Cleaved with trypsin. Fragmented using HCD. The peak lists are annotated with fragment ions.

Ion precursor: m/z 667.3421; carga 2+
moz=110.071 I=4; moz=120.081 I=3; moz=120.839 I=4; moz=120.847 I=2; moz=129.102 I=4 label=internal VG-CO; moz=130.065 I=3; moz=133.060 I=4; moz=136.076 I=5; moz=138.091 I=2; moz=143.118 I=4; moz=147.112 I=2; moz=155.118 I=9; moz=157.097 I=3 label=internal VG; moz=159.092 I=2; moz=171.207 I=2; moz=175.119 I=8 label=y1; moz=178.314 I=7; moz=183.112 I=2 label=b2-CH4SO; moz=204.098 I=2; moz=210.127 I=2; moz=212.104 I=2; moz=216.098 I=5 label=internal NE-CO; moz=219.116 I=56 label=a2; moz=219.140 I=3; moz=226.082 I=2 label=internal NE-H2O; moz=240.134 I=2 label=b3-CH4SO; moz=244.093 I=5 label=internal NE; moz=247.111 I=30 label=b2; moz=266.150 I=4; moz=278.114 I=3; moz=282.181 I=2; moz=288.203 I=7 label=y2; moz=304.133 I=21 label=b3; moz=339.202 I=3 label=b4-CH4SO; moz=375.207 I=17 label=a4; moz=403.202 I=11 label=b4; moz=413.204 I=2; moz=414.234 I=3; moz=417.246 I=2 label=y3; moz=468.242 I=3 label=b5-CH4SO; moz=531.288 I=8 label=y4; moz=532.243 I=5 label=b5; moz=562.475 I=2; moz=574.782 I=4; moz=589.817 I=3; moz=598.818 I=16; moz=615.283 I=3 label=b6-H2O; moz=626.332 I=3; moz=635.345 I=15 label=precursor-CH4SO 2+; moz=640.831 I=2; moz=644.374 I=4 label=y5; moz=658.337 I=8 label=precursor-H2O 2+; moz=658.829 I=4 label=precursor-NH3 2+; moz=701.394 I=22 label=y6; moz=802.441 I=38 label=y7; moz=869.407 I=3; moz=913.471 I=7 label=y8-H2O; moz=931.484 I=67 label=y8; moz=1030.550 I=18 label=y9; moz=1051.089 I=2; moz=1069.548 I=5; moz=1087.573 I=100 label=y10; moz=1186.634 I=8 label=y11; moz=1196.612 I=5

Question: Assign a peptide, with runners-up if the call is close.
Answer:
- M[Oxidation]VGVETGLNELR	near certain

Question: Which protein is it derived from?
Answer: RHTO0S28e00892g1_1 (RHTO0S_28e00892g, A0A061BNP0, Rhodotorula toruloides), residues 744 to 755; it is shared, with other genes numbering 2.

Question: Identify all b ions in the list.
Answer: b2, b3, b4 and b5.

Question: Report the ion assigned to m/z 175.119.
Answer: m/z 175.119 corresponds to y1, i.e. the last residue (R), charge 1+.

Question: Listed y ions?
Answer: y1, y2, y3, y4, y5, y6, y7, y8, y9, y10 and y11.